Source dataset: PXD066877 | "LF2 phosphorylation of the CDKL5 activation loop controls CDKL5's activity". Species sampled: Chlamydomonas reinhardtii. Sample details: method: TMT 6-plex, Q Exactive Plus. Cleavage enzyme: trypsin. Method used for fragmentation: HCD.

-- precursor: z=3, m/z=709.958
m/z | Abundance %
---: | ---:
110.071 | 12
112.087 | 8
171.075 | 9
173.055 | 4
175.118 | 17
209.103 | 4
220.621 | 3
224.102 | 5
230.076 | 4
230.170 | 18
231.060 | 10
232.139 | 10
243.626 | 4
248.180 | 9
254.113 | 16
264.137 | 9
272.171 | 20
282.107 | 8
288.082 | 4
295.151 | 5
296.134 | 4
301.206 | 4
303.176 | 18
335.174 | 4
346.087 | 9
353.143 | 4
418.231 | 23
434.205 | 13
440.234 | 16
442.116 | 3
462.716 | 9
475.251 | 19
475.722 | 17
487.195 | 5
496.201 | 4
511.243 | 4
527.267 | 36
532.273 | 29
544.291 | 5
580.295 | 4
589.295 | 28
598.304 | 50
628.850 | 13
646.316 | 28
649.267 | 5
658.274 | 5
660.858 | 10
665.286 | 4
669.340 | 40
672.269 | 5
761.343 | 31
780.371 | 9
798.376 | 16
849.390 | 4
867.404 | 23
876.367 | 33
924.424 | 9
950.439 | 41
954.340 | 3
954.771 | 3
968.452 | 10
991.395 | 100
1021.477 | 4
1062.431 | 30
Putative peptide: [TMT6plex]-GMGGGGDDDATS[Phospho]EAASHAGR (confidence 0.99)
Chemical formula: C76[13C]4H128N26[15N]O37PS; Calculated monoisotopic mass: 2126.8527 Da; From protein: Dynein axonemal intermediate chain 4 (BOP5, Q5XPS1); Residues: 464-483; Observed mass: 2126.852 Da
Assigned peaks: 110.071 is imm H; 112.087 is imm R-NH3; 173.055 is internal-GD; 175.118 is y1; 209.103 is internal-HA; 220.621 is y4^2; 230.076 is internal-GGD; 230.170 is cleaved tag; 231.060 is internal-DD; 232.139 is y2; 264.137 is y5^2; 288.082 is internal-GDD; 296.134 is internal-ASH; 303.176 is y3; 335.174 is y7^2; 346.087 is internal-DDD; 418.231 is b2; 434.205 is y9-H3PO4^2; 440.234 is y4; 475.251 is b3; 527.267 is y5; 532.273 is b4; 580.295 is y6-H2O; 589.295 is b5; 598.304 is y6; 646.316 is b6; 669.340 is y7; 761.343 is b7; 780.371 is y8-H2O; 798.376 is y8; 867.404 is y9-H3PO4; 876.367 is b8; 968.452 is y10-H3PO4; 991.395 is b9; 1062.431 is b10